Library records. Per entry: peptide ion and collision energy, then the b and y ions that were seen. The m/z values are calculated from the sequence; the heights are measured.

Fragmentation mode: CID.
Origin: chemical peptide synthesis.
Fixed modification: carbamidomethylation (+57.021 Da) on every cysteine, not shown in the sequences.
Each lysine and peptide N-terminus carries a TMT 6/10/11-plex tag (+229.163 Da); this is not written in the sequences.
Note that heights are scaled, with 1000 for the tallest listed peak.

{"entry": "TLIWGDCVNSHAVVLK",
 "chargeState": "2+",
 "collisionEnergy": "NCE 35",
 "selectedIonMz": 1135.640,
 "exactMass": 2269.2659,
 "mz": [331.218, 376.276, 444.302, 489.360, 557.386, 588.428, 678.387, 687.497, 743.465, 756.877, 758.534, 764.411, 792.396, 800.487, 841.930, 857.451, 891.464, 895.593, 913.993, 915.514, 948.006, 970.535, 982.625, 1075.544, 1096.668, 1174.613, 1195.736, 1288.656, 1355.767, 1375.688, 1470.794, 1512.747, 1527.815, 1583.784, 1682.852, 1713.894, 1781.921, 1826.979, 1895.005, 1940.062],
 "intensity": [70, 240, 300, 390, 580, 370, 40, 240, 290, 140, 290, 20, 170, 110, 320, 90, 220, 160, 50, 1000, 70, 220, 140, 170, 360, 150, 60, 120, 710, 110, 80, 180, 540, 150, 220, 340, 190, 90, 200, 50],
 "label": ["b1", "y1", "b2", "y2", "b3", "y3", "y10^2", "y4", "b4", "b11^2", "y5", "y12^2", "b12^2", "b5", "b13^2", "y13^2", "b14^2", "y6", "y14^2", "b6", "b15^2", "y15^2", "y7", "b7", "y8", "b8", "y9", "b9", "y10", "b10", "y11", "b11", "y12", "b12", "b13", "y13", "b14", "y14", "b15", "y15"]}

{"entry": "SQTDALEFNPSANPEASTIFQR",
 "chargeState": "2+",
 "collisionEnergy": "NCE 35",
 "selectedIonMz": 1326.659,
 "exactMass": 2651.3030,
 "mz": [445.261, 450.246, 546.308, 563.330, 617.315, 661.335, 664.378, 709.357, 732.373, 751.410, 766.379, 822.447, 839.913, 845.457, 951.489, 960.976, 974.499, 996.495, 1048.542, 1054.008, 1104.532, 1121.568, 1162.585, 1168.561, 1233.622, 1235.611, 1332.663, 1417.707, 1419.695, 1490.732, 1531.750, 1604.775, 1678.818, 1701.828, 1807.861, 1830.871, 1901.908, 1920.945, 1991.982],
 "intensity": [72, 60, 84, 72, 12, 1000, 60, 12, 241, 133, 12, 325, 24, 325, 84, 36, 639, 24, 723, 24, 60, 410, 374, 36, 169, 904, 36, 759, 482, 133, 277, 289, 241, 24, 108, 72, 36, 48, 157],
 "label": ["b2", "y3", "b3", "y4", "y11^2", "b4", "y5", "y13^2", "b5", "y6", "y14^2", "y7", "y15^2", "b6", "y8", "y17^2", "b7", "y18^2", "y9", "y19^2", "y20^2", "b8", "y10", "y21^2", "y11", "b9", "b10", "y13", "b11", "b12", "y14", "b13", "y15", "b14", "y16", "b15", "b16", "y17", "y18"]}

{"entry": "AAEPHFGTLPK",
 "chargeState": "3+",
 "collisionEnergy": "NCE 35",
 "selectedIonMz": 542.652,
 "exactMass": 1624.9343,
 "mz": [368.203, 372.244, 376.276, 441.737, 446.279, 470.248, 473.328, 501.287, 514.808, 520.772, 563.335, 577.314, 586.413, 598.340, 687.460, 735.399, 744.482, 891.550],
 "intensity": [340, 10, 30, 140, 30, 150, 1000, 710, 20, 190, 930, 260, 90, 40, 60, 140, 210, 110],
 "label": ["b5^2", "b2", "y1", "b6^2", "y6^2", "b7^2", "y2", "b3", "y7^2", "b8^2", "y8^2", "b9^2", "y3", "b4", "y4", "b5", "y5", "y6"]}